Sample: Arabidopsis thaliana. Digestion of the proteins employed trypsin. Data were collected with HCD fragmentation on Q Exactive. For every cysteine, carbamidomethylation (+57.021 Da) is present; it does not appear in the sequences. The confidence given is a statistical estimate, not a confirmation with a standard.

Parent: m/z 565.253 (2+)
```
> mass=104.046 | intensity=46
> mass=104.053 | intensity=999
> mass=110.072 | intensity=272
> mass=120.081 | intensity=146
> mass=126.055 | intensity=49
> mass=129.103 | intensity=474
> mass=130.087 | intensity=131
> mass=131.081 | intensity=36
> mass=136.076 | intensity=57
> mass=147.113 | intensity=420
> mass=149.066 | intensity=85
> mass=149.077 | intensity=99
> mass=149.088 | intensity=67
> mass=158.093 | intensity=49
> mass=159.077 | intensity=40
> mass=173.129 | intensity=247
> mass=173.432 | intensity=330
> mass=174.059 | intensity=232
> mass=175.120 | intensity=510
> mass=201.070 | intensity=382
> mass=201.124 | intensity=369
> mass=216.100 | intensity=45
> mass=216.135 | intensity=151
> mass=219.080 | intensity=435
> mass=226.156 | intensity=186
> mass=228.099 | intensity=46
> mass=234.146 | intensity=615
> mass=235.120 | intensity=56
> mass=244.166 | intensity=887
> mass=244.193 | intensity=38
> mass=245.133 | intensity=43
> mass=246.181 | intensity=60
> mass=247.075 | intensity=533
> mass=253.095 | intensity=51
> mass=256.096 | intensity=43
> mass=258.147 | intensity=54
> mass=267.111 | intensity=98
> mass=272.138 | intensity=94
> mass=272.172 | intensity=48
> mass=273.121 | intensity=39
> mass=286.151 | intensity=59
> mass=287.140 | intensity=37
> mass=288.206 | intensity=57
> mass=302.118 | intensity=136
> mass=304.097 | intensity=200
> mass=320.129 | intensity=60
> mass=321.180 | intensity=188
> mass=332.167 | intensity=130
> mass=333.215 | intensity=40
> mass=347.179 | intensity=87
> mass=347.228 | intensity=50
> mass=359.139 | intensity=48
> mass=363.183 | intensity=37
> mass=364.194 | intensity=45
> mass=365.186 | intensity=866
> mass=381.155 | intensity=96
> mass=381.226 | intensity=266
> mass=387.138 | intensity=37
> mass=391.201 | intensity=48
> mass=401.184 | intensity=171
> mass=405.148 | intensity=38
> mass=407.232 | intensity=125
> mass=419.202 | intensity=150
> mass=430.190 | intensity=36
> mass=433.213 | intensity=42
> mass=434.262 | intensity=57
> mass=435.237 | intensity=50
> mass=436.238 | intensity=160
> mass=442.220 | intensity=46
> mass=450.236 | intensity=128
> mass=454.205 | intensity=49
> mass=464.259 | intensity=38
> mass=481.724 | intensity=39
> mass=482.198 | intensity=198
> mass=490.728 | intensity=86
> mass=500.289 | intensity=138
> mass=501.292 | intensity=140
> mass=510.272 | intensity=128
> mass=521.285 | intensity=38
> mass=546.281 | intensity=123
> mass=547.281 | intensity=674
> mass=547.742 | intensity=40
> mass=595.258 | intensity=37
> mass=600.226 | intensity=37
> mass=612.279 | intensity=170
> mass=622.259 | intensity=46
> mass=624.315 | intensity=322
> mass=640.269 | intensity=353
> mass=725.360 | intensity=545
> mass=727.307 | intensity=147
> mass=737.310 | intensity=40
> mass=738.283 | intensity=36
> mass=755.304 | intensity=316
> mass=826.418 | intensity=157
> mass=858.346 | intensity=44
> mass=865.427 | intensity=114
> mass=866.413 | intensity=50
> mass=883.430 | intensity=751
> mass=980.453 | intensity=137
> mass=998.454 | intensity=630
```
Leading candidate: MDGTTNEHPK
Est. probability: 0.99
Modifications: none | Formula: C45H72N14O18S | Monoisotopic mass: 1128.4870 Da | Explained intensity: 48% | Backbone bonds with an ion: 9 of 9 | Residues the ladder does not order: none
Fragment matches:
* 104.053 = imm. M
* 110.072 = imm. H
* 129.103 = y1-H2O
* 130.087 = y1-NH3
* 131.081 = GT-CO internal
* 147.113 = y1
* 159.077 = GT internal
* 216.100 = TN internal
* 219.080 = a2
* 226.156 = y2-H2O
* 235.120 = HP internal
* 244.166 = y2
* 247.075 = b2
* 267.111 = EH internal
* 304.097 = b3
* 363.183 = y6^2
* 364.194 = y3-NH3
* 381.155 = NEH internal
* 381.226 = y3
* 387.138 = b4-H2O
* 405.148 = b4
* 433.213 = y8-H2O^2
* 442.220 = y8^2
* 482.198 = TNEH internal
* 490.728 = y9-H2O^2
* 510.272 = y4
* 624.315 = y5
* 725.360 = y6
* 826.418 = y7
* 865.427 = y8-H2O
* 866.413 = y8-NH3
* 883.430 = y8
* 980.453 = y9-H2O
* 998.454 = y9